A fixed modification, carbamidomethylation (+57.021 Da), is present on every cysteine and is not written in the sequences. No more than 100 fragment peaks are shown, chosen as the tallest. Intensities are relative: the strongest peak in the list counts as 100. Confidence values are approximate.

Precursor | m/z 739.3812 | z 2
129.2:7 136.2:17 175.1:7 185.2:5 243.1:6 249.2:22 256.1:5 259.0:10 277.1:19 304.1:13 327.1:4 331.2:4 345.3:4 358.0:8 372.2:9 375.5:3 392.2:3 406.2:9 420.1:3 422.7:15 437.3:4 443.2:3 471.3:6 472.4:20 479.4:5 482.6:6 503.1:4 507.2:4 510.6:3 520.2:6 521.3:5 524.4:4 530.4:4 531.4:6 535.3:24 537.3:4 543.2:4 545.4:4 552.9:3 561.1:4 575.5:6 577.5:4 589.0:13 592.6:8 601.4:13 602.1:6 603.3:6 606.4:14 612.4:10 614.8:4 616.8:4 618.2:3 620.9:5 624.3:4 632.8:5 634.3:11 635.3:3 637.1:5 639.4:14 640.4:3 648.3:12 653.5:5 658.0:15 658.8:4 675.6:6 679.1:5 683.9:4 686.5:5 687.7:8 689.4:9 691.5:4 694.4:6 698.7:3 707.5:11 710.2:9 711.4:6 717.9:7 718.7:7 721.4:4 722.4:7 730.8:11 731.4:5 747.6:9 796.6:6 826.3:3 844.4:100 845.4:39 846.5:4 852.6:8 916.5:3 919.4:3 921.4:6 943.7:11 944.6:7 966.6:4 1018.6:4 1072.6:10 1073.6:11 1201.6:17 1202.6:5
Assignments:
  175.1 y1 +R
  304.1 y2 +E
  520.2 y4 +SE
  648.3 y5 +K
  747.6 y6 +V
  844.4 y7 +P
  422.7 y7^2+
  943.7 y8 +V
  472.4 y8^2+
  1072.6 y9 +E
  1201.6 y10 +E
  601.4 y10^2+
  658.0 y11^2+ +L
  277.1 b2 +YL
  406.2 b3 +E
  535.3 b4 +E
  634.3 b5 +V
  731.4 b6 +P
  259.0 b2-18
  249.2 a2
  507.2 a4
  606.4 a5
  635.3 b5 iso1
  845.4 y7 iso1
  944.6 y8 iso1
  1202.6 y10 iso1
Sequences that fit:
1. YLEEVPVKSEER: secure
Molecular formula: C65H104N16O23 | Monoisotopic mass: 1476.7460 Da | Backbone bonds with an ion: 10 of 11 | From protein: Sulfate adenylyltransferase subunit 1 (cysN, A9W4X1) | Species: Methylorubrum extorquens | Precursor neutral mass: 1476.748 Da | Order not fixed by the main ion series: S9-E10

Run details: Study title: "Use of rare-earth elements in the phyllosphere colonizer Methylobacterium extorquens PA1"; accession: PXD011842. Organism(s): Methylorubrum extorquens PA1. The sample: strain: PA1; material: bacterial cells; setting: in planta (Arabidopsis thaliana phyllosphere). The digest was prepared with trypsin. Note that the data were acquired on Orbitrap Fusion with HCD fragmentation. MS2 resolution: low (0.5 m/z tolerance).